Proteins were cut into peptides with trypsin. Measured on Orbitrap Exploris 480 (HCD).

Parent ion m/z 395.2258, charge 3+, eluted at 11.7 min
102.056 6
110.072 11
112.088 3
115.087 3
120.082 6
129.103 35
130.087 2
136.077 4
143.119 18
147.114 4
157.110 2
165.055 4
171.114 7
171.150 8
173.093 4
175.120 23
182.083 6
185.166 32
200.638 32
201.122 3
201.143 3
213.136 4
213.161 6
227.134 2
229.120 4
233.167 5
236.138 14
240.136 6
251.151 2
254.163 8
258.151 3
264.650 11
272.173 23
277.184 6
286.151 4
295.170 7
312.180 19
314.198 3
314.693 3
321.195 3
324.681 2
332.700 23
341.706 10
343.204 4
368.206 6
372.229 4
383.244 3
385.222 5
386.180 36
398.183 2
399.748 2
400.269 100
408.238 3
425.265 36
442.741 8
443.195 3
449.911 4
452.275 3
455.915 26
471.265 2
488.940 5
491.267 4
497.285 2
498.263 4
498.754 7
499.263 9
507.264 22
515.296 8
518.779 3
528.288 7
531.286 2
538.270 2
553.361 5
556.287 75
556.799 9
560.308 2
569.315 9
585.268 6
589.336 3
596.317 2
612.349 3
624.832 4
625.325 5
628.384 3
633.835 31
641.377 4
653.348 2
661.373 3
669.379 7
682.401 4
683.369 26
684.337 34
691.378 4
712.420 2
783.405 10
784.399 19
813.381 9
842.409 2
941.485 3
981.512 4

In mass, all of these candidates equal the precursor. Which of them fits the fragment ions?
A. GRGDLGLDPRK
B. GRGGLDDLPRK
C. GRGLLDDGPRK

A, i.e. GRGDLGLDPRK. Looking at matched b and y ions, we get 15 for A, 8 for B and 6 for C.

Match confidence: 99%
Peak annotations: 147.114 -> y1; 400.269 -> y3; 200.638 -> y3++; 515.296 -> y4; 258.151 -> y4++; 628.384 -> y5; 314.693 -> y5++; 343.204 -> y6++; 399.748 -> y7++; 136.077 -> b3++; 386.180 -> b4; 499.263 -> b5; 556.287 -> b6; 669.379 -> b7; 784.399 -> b8; 129.103 -> y1-H2O; 130.087 -> y1-NH3; 383.244 -> y3-NH3; 497.285 -> y4-H2O; 498.263 -> y4-NH3; 538.270 -> b6-H2O; 528.288 -> a6; 641.377 -> a7; 112.088 -> imm(R-NH3)